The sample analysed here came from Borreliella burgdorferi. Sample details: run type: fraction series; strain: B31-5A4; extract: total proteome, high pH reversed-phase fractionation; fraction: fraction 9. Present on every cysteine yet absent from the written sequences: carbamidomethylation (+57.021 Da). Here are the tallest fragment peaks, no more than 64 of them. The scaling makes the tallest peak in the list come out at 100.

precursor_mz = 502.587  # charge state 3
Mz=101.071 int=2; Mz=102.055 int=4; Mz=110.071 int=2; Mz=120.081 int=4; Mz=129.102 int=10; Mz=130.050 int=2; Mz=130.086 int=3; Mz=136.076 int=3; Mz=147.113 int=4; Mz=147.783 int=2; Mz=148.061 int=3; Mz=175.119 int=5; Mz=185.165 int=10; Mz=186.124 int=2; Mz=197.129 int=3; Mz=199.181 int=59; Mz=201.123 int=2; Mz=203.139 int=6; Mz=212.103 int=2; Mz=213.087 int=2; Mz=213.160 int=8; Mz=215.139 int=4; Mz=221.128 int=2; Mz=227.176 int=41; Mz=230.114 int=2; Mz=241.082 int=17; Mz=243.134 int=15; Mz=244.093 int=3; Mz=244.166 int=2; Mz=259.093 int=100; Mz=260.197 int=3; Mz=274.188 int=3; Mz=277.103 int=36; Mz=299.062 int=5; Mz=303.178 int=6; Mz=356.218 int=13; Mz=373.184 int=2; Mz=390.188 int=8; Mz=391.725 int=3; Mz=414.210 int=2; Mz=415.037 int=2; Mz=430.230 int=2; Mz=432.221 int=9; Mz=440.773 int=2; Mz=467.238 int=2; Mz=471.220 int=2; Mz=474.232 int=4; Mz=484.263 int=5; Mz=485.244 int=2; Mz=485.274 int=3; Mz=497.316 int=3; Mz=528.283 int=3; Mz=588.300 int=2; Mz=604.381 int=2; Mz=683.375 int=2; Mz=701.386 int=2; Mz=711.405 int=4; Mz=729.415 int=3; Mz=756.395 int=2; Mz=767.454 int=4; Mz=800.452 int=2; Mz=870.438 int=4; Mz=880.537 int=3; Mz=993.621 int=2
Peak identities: nothing assigned
Match: unassigned
Neutral mass: 1504.739 Da